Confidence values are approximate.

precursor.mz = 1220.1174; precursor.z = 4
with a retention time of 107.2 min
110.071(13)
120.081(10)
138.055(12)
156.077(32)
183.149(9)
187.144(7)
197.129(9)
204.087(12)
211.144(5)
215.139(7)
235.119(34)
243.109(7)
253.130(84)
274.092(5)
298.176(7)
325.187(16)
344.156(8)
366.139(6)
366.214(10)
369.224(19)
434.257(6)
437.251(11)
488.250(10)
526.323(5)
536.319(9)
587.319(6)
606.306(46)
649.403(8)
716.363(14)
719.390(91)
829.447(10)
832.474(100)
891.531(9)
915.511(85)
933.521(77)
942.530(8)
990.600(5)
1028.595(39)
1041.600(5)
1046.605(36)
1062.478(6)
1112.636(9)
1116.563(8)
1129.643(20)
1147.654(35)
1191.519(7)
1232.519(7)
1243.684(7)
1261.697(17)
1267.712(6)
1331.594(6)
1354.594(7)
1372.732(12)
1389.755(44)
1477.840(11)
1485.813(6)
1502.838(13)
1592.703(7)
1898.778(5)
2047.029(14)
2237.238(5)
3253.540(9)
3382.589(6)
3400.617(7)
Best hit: (tmtpro)-EGDIITLTNQIDENWYEGMLHGQSGFFPINYVEILVALPH
ID confidence: 99%
Mods: a TMTpro tag on the N-terminus
Chemical formula: C218[13C]7H335N51[15N]2O66S
Calculated mass: 4876.4383 Da
Mass error: +0.4 ppm
Intensity explained: 86%
Bonds covered: 22 of 39
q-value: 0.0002
Precursor neutral mass: 4876.440 Da
Annotation:
110.071(13) "imm H"
120.081(10) "imm F"
138.055(12) "?"
156.077(32) "y1"
183.149(9) "internal-PI-CO"
187.144(7) "internal-IT-CO"
197.129(9) "internal-IT-H2O"
204.087(12) "?"
211.144(5) "internal-PI"
215.139(7) "internal-IT"
235.119(34) "y2-H2O"
243.109(7) "internal-NQ"
253.130(84) "y2"
274.092(5) "?"
298.176(7) "?"
325.187(16) "internal-PIN"
344.156(8) "internal-TNQ"
366.139(6) "?"
366.214(10) "y3"
369.224(19) "?"
434.257(6) "b1"
437.251(11) "y4"
488.250(10) "internal-PINY"
526.323(5) "?"
536.319(9) "y5"
587.319(6) "internal-PINYV"
606.306(46) "b3"
649.403(8) "y6"
716.363(14) "internal-PINYVE"
719.390(91) "b4"
829.447(10) "?"
832.474(100) "b5"
891.531(9) "y8"
915.511(85) "b6-H2O"
933.521(77) "b6"
942.530(8) "?"
990.600(5) "y9"
1028.595(39) "b7-H2O"
1041.600(5) "?"
1046.605(36) "b7"
1062.478(6) "?"
1112.636(9) "?"
1116.563(8) "?"
1129.643(20) "b8-H2O"
1147.654(35) "b8"
1191.519(7) "?"
1232.519(7) "?"
1243.684(7) "b9-H2O"
1261.697(17) "b9"
1267.712(6) "y11"
1331.594(6) "?"
1354.594(7) "?"
1372.732(12) "b10-NH3"
1389.755(44) "b10"
1477.840(11) "y13"
1485.813(6) "b11-NH3"
1502.838(13) "b11"
1592.703(7) "?"
1898.778(5) "?"
2047.029(14) "b15"
2237.238(5) "?"
3253.540(9) "b26"
3382.589(6) "b27-H2O"
3400.617(7) "b27"

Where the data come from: Species: Rattus norvegicus. The sample: material: hippocampus; time: aged (70 weeks old at start); tmt mix: ethanol gavage and water gavage rats; fraction: 7. The protease here was trypsin. Recorded on Q Exactive HF.